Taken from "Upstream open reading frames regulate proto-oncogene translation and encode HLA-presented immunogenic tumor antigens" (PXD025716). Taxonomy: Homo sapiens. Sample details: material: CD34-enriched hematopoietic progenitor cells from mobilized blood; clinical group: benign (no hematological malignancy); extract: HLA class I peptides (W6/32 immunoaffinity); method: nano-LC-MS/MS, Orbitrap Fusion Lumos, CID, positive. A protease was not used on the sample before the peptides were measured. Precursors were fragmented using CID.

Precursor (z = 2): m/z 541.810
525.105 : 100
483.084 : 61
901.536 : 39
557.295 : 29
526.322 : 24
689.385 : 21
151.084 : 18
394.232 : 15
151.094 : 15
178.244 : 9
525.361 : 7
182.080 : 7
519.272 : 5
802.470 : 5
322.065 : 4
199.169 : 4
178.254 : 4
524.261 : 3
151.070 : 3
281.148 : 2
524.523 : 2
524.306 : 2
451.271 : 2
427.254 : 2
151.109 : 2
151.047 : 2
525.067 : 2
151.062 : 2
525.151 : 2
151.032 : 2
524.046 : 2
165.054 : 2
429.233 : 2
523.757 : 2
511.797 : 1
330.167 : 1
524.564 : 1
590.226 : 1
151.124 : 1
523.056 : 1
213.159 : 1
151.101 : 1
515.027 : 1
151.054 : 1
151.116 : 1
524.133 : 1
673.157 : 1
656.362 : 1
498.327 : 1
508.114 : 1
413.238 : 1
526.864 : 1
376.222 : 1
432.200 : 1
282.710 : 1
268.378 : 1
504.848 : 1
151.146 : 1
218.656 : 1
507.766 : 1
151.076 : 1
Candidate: VLDVVYLVY
Estimated confidence: 0.99
Alternatives: none found
Modified residues: none | Chemical formula: C54H83N9O14 | Share of listed intensity explained: 35% | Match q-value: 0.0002 | Protein: Apolipoprotein L1 (APOL1, O14791) | Taxon: Homo sapiens | Measured neutral mass: 1081.605 Da
Peak identities:
ion	m/z
y1	182.080
b2	213.159
y2	281.148
y3-H2O	376.222
y3	394.232
b4	427.254
a5	498.327
b5	526.322
y4	557.295
y5	656.362
b6	689.385
b7	802.470
b8	901.536